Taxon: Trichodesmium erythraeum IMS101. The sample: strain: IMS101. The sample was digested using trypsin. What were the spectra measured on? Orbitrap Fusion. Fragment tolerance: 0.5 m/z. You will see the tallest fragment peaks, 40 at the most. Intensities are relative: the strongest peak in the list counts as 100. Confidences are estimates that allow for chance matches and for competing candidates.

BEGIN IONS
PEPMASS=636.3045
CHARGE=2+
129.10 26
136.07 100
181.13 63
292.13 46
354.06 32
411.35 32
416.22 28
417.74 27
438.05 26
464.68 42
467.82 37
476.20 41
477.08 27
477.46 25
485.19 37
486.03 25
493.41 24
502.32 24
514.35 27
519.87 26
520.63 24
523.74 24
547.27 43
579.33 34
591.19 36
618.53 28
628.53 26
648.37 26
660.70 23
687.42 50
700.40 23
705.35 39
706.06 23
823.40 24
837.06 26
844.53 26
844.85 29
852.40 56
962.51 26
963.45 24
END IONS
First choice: YQQFGTAGNASK - 99%
Modifications: none
Monoisotopic mass: 1270.5942 Da
Intensity explained: 25%
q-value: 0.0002
From protein: Fructose-1,6-bisphosphate aldolase (Tery_4099, Q10XB7)
Protein's organism: Trichodesmium erythraeum
Interpreted peaks: y1-H2O+ at 129.10, b2+ at 292.13, y9-H2O++ at 417.74, y5+ at 476.20, y6+ at 547.27, y7+ at 648.37, y8+ at 705.35, y9+ at 852.40, y10-H2O+ at 962.51